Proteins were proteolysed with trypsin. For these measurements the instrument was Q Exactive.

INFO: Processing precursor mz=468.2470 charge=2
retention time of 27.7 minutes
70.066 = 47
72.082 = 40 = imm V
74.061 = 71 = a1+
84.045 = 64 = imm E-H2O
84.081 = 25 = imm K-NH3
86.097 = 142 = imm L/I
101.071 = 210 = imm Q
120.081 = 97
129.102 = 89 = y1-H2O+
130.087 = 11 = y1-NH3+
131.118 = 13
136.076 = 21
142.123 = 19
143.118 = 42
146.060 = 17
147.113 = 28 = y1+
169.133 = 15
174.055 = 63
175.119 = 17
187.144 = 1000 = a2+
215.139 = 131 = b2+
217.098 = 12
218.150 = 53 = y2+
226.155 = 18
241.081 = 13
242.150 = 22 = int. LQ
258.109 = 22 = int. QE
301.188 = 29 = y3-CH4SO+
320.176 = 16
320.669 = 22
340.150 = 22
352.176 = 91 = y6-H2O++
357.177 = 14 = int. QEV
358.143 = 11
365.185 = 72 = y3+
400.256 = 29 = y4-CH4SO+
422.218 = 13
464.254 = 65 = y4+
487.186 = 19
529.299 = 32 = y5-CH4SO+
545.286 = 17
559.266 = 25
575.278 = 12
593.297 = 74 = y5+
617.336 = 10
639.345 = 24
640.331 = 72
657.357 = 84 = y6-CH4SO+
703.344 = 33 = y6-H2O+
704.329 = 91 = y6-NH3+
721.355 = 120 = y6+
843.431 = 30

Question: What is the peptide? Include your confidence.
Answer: TLQEVM[Oxidation]AK
Match probability: 99%
Also possible: none in contention

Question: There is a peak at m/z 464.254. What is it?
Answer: The signal at m/z 464.254 is annotated y4+: the last 4 residues (VMAK), charge 1+.